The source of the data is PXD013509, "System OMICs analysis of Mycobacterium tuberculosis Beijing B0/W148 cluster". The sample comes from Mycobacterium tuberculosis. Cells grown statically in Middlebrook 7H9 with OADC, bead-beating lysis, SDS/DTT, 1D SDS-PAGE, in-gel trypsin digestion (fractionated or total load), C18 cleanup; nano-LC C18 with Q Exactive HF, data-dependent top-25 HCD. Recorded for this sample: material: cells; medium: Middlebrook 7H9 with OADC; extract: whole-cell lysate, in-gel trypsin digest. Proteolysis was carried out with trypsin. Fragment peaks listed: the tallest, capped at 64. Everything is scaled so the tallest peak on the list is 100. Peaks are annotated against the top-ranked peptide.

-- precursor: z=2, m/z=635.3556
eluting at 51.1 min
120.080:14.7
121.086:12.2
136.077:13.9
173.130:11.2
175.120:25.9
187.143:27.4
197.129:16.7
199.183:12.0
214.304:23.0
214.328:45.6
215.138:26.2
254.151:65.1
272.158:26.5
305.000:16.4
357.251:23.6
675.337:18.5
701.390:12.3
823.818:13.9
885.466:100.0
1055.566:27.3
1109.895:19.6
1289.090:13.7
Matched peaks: y1 = 175.120, a2 = 187.143, b2-H2O = 197.129, b2 = 215.138, b3-H2O = 254.151, b3 = 272.158, y5 = 675.337, y7 = 885.466, y9 = 1055.566
Best candidate: ITGLPLEEIER (99%)
Elemental formula: C56H96N14O19
Theoretical neutral mass: 1268.6976 Da
Precursor error: -0.8 ppm
Explained intensity: 59%
Bond coverage: 5 of 10
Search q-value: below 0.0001
Neutral mass: 1268.697 Da